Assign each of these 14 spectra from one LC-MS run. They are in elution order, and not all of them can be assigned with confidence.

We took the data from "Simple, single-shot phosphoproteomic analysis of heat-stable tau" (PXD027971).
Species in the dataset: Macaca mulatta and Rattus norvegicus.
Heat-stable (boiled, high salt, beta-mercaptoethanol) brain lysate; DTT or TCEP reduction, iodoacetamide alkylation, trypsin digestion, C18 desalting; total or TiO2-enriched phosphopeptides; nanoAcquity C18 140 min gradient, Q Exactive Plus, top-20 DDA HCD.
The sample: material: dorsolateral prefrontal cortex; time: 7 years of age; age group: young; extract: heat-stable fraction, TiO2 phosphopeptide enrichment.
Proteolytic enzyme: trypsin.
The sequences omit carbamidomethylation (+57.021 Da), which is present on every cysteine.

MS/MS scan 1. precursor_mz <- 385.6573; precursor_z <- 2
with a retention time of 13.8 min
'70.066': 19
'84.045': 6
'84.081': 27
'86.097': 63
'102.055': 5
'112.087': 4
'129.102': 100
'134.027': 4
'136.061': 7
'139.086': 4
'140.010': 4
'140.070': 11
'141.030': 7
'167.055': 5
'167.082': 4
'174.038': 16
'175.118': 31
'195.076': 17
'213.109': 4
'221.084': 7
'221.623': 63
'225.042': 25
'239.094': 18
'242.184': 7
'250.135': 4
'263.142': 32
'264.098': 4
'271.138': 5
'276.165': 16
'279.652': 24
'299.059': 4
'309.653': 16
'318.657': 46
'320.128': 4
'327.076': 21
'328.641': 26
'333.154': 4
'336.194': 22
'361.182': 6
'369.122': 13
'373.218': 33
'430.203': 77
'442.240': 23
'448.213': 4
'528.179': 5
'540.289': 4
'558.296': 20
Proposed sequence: KAAS(ph)EAN (tentative)
Assignments: imm K-NH3 = 84.081; imm E-H2O = 84.045; imm E = 102.055

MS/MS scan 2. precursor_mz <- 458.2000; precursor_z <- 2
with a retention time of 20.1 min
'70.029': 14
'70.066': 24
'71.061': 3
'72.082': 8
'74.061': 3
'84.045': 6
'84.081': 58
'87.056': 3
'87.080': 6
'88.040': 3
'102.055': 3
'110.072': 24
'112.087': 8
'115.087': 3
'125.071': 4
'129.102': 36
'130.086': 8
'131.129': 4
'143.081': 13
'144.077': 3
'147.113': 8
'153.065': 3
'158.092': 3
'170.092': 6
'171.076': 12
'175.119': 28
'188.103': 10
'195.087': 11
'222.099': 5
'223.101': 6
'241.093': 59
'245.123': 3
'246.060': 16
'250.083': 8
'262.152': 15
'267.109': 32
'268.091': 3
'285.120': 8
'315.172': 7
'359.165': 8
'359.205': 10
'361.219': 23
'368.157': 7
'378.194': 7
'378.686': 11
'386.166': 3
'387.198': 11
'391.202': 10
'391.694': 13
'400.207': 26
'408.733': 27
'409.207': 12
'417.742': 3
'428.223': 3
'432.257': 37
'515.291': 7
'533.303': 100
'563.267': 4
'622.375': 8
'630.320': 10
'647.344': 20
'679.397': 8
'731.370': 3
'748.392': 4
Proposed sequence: S(ph)TNTAVSR (good); else ST(ph)NTAVSR (speculative)
The doubt is over which residue is modified.
Assignments under the best match: y5 = 533.303; y4 = 432.257; y1 = 175.119; y3 = 361.219; y6 = 647.344; y2 = 262.152; b2-H3PO4 = 171.076; p-H3PO4^2+ = 409.207; y6-NH3 = 630.320; imm R-NH3 = 112.087; b3-H3PO4 = 285.120; imm V = 72.082; y5-H2O = 515.291; y6-H2O^2+ = 315.172; y7 = 748.392; imm N = 87.056; y2-NH3 = 245.123; y1-NH3 = 158.092; imm T = 74.061; y7-NH3 = 731.370; b4-H3PO4 = 386.166

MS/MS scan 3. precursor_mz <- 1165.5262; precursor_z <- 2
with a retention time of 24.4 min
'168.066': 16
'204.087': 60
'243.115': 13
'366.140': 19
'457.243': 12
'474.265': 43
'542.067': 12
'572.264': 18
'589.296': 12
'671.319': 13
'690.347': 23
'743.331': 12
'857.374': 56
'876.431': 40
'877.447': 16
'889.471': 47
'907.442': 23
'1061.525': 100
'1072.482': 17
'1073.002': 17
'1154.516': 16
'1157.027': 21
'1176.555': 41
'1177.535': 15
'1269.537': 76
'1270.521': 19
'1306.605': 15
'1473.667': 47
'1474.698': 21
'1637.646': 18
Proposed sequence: ADAGKDANNPAEDGDAKTDQAQK (good)
Assignments: y10 = 1061.525; b13 = 1269.537; b9 = 857.374; y8 = 889.471; y14 = 1473.667; y4 = 474.265; y11 = 1176.555; y6 = 690.347; p-NH3^2+ = 1157.027; y5-NH3 = 572.264; y21^2+ = 1072.482; b12 = 1154.516; b8 = 743.331; y4-NH3 = 457.243; y5 = 589.296

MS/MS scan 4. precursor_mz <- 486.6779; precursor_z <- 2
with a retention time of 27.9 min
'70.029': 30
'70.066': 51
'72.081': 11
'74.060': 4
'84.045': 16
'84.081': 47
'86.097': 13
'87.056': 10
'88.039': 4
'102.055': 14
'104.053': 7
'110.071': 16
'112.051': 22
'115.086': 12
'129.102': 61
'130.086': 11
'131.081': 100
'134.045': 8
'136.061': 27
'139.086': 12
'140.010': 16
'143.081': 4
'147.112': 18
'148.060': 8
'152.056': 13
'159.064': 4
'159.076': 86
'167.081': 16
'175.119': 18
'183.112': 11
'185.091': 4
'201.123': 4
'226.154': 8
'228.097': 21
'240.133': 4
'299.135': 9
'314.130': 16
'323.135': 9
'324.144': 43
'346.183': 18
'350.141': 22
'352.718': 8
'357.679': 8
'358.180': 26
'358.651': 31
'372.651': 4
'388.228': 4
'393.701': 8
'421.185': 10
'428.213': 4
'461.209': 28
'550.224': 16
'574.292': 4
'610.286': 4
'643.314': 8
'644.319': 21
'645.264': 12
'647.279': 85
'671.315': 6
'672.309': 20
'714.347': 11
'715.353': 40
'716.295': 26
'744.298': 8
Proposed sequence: SAS(ph)PERMD (firm)
Assignments: a2 = 131.081; b2 = 159.076; y5 = 647.279; imm P = 70.066; y5^2+ = 324.144; y6-H3PO4^2+ = 358.651; y6-H3PO4 = 716.295; b3-H3PO4 = 228.097; y4 = 550.224; imm E-H2O = 84.045; imm E = 102.055; y3 = 421.185; y1 = 134.045; imm M = 104.053; b6-H3PO4 = 610.286; imm D = 88.039

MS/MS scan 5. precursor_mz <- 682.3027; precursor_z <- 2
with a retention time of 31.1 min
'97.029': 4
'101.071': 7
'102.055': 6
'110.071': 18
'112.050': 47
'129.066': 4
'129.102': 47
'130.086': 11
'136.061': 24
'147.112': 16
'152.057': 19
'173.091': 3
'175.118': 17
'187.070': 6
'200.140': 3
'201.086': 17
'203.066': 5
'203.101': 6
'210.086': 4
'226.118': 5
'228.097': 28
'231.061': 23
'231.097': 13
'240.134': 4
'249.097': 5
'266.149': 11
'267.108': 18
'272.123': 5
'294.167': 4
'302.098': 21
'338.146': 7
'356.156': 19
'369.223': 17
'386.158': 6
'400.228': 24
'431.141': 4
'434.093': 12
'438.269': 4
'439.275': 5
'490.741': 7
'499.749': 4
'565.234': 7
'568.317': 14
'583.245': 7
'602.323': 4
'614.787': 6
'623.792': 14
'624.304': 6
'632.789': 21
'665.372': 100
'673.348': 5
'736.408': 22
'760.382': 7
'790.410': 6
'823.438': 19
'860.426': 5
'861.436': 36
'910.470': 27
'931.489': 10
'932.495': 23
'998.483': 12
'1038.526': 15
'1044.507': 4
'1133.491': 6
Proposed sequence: S(ph)SAQSSAPPAPGAR (tentative); else SS(ph)AQSSAPPAPGAR (tentative)
The doubt is over which residue is modified.
Assignments under the best match: y7 = 665.372; b3-H3PO4 = 228.097; y10 = 910.470; y4 = 400.228; y8 = 736.408; b4-H3PO4 = 356.156; y9 = 823.438; y1 = 175.118; y11 = 1038.526; y6 = 568.317; APP internal = 266.149; imm Q = 101.071; APG internal = 226.118

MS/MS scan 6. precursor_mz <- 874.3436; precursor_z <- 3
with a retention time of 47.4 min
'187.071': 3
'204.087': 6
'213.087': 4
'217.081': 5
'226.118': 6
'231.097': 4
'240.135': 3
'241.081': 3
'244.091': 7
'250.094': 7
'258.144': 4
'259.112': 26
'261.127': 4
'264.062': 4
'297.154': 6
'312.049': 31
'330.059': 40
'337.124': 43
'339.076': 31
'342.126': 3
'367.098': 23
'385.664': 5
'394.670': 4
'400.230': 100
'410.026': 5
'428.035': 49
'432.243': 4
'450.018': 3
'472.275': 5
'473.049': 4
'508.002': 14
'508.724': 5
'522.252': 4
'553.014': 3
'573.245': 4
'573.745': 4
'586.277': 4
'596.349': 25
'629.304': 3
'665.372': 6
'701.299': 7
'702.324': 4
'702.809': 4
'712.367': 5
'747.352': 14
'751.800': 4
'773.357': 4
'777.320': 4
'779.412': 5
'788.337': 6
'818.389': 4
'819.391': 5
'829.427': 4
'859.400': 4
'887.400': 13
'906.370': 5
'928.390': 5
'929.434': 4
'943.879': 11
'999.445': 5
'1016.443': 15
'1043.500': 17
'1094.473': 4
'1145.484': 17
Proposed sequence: REHYDSVEESSES(ph)ENS(ph)PVPQR (tentative); else REHYDSVEESS(ph)ESENS(ph)PVPQR (speculative); else REHYDSVEES(ph)SESENS(ph)PVPQR (speculative)
The doubt is over which residue is modified.
Assignments under the best match: y3 = 400.230; y5 = 596.349; b9 = 1145.484; b8 = 1016.443; b7 = 887.400; b5 = 701.299; y6-H3PO4 = 665.372; b6 = 788.337; b8^2+ = 508.724; y7-H3PO4 = 779.412; b6-H2O^2+ = 385.664; b6^2+ = 394.670; b9^2+ iso1 = 573.745; a7 = 859.400; b9^2+ = 573.245; b4 = 586.277

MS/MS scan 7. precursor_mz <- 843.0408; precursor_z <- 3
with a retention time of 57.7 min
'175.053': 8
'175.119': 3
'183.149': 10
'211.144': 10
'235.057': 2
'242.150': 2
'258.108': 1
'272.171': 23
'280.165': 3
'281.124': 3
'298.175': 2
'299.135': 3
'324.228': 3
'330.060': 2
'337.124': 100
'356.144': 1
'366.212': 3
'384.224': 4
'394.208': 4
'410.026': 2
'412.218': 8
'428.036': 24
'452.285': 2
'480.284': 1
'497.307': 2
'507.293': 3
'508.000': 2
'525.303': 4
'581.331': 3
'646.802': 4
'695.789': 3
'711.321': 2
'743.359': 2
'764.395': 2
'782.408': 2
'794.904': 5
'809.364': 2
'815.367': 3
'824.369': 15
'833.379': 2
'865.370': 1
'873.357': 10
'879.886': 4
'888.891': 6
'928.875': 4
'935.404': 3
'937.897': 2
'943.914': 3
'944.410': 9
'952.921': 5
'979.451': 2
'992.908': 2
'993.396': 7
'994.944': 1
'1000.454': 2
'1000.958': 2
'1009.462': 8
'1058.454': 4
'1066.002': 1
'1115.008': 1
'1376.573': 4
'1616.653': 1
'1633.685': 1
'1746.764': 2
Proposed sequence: GGSPIIQEPEEPSEHREESS(ph)PR (fair); else GGSPIIQEPEEPSEHREES(ph)SPR (speculative); else GGSPIIQEPEEPS(ph)EHREESSPR (speculative)
The doubt is over which residue is modified.
Assignments under the best match: y2 = 272.171; y14-H3PO4^2+ = 824.369; y14^2+ = 873.357; b5 = 412.218; y17-H3PO4^2+ = 1009.462; y16-NH3^2+ = 993.396; y15-H3PO4^2+ = 888.891; y16-H3PO4^2+ = 952.921; y11-H3PO4^2+ = 646.802; b5-H2O = 394.208; y17^2+ = 1058.454; b6 = 525.303; a5 = 384.224; y15-H2O^2+ = 928.875; PII internal = 324.228; b6-H2O = 507.293; SPI-H2O internal = 280.165; PIIQE internal = 581.331; b4 = 299.135; y1 = 175.119; b4-H2O = 281.124; y11^2+ = 695.789; a6 = 497.307; PIIQ internal = 452.285; y12-H3PO4^2+ = 711.321; y16-H2O^2+ = 992.908; b8 = 782.408; b8-H2O = 764.395; SPI internal = 298.175; y18^2+ = 1115.008; y18-H3PO4^2+ = 1066.002; EPE internal = 356.144

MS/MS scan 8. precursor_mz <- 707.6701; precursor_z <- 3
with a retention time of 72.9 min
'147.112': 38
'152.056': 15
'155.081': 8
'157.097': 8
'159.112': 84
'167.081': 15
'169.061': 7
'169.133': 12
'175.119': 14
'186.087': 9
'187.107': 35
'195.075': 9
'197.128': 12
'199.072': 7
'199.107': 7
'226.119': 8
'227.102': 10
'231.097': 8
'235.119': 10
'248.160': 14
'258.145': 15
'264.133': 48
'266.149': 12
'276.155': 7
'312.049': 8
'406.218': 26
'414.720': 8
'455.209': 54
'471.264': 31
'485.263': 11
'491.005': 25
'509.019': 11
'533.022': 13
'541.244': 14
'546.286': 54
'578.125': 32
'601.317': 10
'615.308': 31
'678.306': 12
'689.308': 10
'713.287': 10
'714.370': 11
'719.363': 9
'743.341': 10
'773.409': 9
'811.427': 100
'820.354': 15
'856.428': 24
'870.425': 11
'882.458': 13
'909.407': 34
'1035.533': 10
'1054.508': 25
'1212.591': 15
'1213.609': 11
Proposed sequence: GQEHKYLLGDAPVS(ph)PSSQK (firm)
Assignments: y8-H3PO4 = 811.427; y8^2+ = 455.209; y5 = 546.286; y1 = 147.112; y8 = 909.407; y6-H3PO4 = 615.308; y8-H3PO4^2+ = 406.218; y11-H3PO4 = 1054.508; b7 = 856.428; b11 = 1212.591; y2-NH3 = 258.145; y9-H3PO4 = 882.458; PV-CO internal = 169.133; PV internal = 197.128; y7-H3PO4 = 714.370; b8^2+ = 485.263; y6 = 713.287; b6 = 743.341; b2 = 186.087; b2-NH3 = 169.061

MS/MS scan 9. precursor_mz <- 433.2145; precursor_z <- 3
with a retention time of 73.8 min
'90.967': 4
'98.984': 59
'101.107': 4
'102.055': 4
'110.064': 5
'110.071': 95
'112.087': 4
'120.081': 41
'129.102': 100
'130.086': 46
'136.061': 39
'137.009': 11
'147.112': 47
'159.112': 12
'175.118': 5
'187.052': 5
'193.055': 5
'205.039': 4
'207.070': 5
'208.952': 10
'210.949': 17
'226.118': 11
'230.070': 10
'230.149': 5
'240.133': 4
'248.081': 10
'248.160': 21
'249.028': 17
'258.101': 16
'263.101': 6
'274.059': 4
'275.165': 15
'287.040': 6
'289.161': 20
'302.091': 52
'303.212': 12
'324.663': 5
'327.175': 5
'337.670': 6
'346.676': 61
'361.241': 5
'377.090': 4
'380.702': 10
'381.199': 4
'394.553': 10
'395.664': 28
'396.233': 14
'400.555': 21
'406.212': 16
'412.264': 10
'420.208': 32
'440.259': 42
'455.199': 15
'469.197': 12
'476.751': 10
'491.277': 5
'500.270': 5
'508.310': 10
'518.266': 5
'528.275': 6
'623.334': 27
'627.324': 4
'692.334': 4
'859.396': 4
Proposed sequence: RTS(ph)IHDFLTK (tentative); else RT(ph)SIHDFLTK (tentative)
The doubt is over which residue is modified.
Assignments under the best match: y1-H2O = 129.102; imm H = 110.071; b6-H3PO4^2+ = 346.676; y1 = 147.112; y1-NH3 = 130.086; b4-H3PO4 = 440.259; imm F = 120.081; b7-H3PO4^2+ = 420.208; b6^2+ = 395.664; y5 = 623.334; y2 = 248.160; p-H3PO4^3+ = 400.555; b5-H3PO4^2+ = 289.161; b7^2+ = 469.197; y6^2+ = 380.702; b8-H3PO4^2+ = 476.751; y4 = 508.310; DF internal = 263.101; b3-H3PO4 = 327.175; y2-H2O = 230.149; y4-NH3 = 491.277; y3 = 361.241; imm R-NH3 = 112.087; imm K = 101.107

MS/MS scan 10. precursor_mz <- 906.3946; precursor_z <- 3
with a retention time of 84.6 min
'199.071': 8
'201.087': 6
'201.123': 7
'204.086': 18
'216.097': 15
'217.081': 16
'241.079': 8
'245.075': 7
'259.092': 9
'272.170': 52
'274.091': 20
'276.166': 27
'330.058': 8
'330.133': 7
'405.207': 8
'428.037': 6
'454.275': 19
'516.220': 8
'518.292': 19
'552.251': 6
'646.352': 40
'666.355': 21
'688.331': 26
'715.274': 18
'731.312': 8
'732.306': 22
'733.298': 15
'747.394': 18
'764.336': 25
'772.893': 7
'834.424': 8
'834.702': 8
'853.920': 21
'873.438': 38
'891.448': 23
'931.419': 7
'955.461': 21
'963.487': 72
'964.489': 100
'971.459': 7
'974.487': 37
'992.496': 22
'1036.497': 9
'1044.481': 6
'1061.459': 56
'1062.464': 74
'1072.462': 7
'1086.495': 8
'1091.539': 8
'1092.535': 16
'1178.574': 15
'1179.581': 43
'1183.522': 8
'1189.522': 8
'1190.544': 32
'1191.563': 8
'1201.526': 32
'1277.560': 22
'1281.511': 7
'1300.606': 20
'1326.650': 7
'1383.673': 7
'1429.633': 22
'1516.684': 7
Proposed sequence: SDISERPSVDDVESET(ph)GSTGALETR (fair); else SDISERPSVDDVESETGS(ph)TGALETR (speculative); else SDISERPSVDDVES(ph)ETGSTGALETR (speculative)
The doubt is over which residue is modified.
Assignments under the best match: y6 = 646.352; y9-H2O = 873.438; y10-H3PO4 = 974.487; b11 = 1201.526; y12-H3PO4 = 1190.544; y2 = 276.166; b6 = 688.331; y9 = 891.448; b13 = 1429.633; b12 = 1300.606; y4 = 518.292; y7 = 747.394; b11-H2O = 1183.522; y3 = 405.207; y8 = 834.424; b10 = 1086.495; b14 = 1516.684; b9 = 971.459; y10 = 1072.462; y20-H3PO4^2+ = 1044.481

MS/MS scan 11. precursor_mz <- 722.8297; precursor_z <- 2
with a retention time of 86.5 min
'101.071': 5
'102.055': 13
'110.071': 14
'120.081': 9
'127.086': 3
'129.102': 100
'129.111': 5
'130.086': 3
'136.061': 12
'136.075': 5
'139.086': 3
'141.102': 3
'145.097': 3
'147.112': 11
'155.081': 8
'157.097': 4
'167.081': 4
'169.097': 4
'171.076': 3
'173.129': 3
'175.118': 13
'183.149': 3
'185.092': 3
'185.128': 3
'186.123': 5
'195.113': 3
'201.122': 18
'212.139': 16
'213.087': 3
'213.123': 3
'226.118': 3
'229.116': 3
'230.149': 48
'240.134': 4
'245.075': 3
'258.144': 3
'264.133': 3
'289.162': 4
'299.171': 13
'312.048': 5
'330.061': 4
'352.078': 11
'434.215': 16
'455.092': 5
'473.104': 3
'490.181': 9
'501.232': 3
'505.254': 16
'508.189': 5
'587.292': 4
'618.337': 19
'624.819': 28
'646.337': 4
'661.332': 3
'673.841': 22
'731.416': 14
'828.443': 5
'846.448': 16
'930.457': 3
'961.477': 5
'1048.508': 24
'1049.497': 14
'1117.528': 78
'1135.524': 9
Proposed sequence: TKS(ph)SDDLLAGMAR (firm)
Assignments: y11-H3PO4 = 1117.528; b2 = 230.149; y10 = 1048.508; p-H3PO4^2+ = 673.841; y6 = 618.337; DL-CO internal = 201.122; y5 = 505.254; y8 = 846.448; y4 = 434.215; b2-H2O = 212.139; y7 = 731.416; b3-H3PO4 = 299.171; y1 = 175.118; y8-H2O = 828.443; imm R = 129.111; y9 = 961.477; LA internal = 185.128; DL internal = 229.116; b2-NH3 = 213.123; b5-H3PO4 = 501.232

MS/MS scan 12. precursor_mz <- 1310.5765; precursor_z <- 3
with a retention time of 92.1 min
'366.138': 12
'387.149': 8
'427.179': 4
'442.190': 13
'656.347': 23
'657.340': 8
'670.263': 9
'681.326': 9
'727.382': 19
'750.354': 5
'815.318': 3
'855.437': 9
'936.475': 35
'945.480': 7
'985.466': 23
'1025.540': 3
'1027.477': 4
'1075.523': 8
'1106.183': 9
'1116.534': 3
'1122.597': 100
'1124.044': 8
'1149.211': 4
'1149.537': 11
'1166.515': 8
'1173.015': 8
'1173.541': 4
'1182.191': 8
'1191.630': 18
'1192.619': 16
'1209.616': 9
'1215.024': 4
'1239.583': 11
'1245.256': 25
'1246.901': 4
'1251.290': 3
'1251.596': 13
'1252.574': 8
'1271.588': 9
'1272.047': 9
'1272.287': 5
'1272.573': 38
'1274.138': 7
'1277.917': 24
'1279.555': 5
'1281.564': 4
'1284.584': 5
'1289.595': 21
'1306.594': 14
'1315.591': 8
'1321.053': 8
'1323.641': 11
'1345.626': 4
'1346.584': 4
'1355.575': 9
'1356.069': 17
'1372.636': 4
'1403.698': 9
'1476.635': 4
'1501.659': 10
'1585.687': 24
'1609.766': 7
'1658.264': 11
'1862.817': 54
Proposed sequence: AAEDMPEAEQDLERPPT(ph)PTGGRPDS(ph)PGLQAPAGQQR (good)
Assignments: y11 = 1122.597; b17-H3PO4 = 1862.817; y12-NH3 = 1272.573; y19-H3PO4^2+ = 936.475; p-H3PO4^3+ = 1277.917; b14 = 1585.687; y19^2+ = 985.466; y6 = 656.347; y12 = 1289.595; y7 = 727.382; y12-H3PO4 = 1191.630; b25-H3PO4^2+ iso1 = 1356.069; y24-H2O^2+ = 1306.594; y30^2+ = 1658.264; y14 = 1501.659; b25-H3PO4^2+ = 1355.575; y8 = 855.437; PEAEQD internal = 670.263; y14-H3PO4 = 1403.698; y12-H2O = 1271.588; y22^2+ = 1173.015; y22-H3PO4^2+ = 1124.044; b24^2+ = 1321.053; b4 = 387.149; y24^2+ = 1315.591; y21-H3PO4^2+ = 1075.523; b22^2+ = 1215.024; PEAE internal = 427.179; y10 = 1025.540; b8 = 815.318

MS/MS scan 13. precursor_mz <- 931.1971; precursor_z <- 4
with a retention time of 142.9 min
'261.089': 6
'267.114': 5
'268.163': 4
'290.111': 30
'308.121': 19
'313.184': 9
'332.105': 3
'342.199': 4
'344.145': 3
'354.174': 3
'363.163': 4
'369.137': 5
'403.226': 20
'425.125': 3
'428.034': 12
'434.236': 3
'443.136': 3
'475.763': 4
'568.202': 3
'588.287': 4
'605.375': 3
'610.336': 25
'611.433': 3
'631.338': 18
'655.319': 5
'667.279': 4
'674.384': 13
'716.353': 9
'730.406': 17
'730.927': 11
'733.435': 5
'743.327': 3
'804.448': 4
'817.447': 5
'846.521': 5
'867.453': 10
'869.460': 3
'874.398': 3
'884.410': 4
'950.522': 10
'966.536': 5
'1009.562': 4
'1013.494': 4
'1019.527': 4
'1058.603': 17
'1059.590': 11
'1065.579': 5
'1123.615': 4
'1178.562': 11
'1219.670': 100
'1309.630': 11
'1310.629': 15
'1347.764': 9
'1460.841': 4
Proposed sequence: GSYMEVEDNRS(ph)QVETDDLILKPGVVHVIDIDR (good)
Assignments: y11 = 1219.670; b3-H2O = 290.111; y11^2+ = 610.336; y3 = 403.226; b3 = 308.121; y5 = 631.338; y6 = 730.406; y12^2+ = 674.384; y13^2+ = 730.927; y17-NH3^2+ = 950.522; y7 = 867.453; y12 = 1347.764; ME internal = 261.089; y19-NH3^2+ = 1065.579; y8 = 966.536; y18^2+ = 1009.562; b6 = 667.279; y13 = 1460.841; y20^2+ = 1123.615; DLI internal = 342.199; TDD internal = 332.105; b5 = 568.202; y7^2+ = 434.236; VED internal = 344.145

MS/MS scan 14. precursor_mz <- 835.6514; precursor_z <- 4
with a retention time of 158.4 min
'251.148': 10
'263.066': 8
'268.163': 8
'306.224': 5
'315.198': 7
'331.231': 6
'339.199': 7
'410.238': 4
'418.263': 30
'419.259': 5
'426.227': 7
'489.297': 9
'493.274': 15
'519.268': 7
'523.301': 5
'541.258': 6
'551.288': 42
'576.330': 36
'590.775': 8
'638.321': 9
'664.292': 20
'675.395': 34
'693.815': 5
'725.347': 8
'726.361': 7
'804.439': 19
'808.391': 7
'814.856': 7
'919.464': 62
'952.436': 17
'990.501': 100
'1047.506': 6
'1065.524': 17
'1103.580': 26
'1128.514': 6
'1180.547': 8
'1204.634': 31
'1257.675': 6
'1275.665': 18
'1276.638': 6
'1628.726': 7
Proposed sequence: HLSNVSSTGS(ph)IDM(ox)VDSPQLATLADEVSASLAK (tentative); else HLSNVSST(ph)GSIDM(ox)VDSPQLATLADEVSASLAK (speculative); else HLSNVSS(ph)TGSIDM(ox)VDSPQLATLADEVSASLAK (speculative)
The doubt is over which residue is modified.
Assignments under the best match: y10 = 990.501; y9 = 919.464; b5 = 551.288; y6 = 576.330; y7 = 675.395; y12 = 1204.634; y4 = 418.263; y11 = 1103.580; b13-H3PO4^2+ = 664.292; y8 = 804.439; y13 = 1275.665; b10-H3PO4 = 952.436; b11-H3PO4 = 1065.524; b2 = 251.148; y5 = 489.297; b6 = 638.321; b12-H3PO4^2+ = 590.775; b12-H3PO4 = 1180.547; b7 = 725.347; DM(ox) internal = 263.066; PQL internal = 339.199; SPQL internal = 426.227; b16-H3PO4^2+ = 814.856; b8-H2O = 808.391; b16-H3PO4 = 1628.726; y3 = 331.231; PQLA internal = 410.238